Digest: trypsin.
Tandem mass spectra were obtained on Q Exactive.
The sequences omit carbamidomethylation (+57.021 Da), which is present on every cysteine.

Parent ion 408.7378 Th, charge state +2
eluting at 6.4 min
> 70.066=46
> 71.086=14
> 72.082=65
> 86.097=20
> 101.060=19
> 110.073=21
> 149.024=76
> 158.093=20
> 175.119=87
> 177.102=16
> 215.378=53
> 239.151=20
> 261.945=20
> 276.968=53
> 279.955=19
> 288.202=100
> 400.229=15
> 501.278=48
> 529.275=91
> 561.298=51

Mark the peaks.
72.08 [imm V], 86.10 [imm L/I], 158.09 [y1-NH3], 175.12 [y1], 239.15 [b2-NH3], 288.20 [y2], 400.23 [b4], 501.28 [a5], 529.28 [b5], 561.30 [y5]

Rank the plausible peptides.
VRSGELR
Confidence: very high, 98%
Other candidates: n/a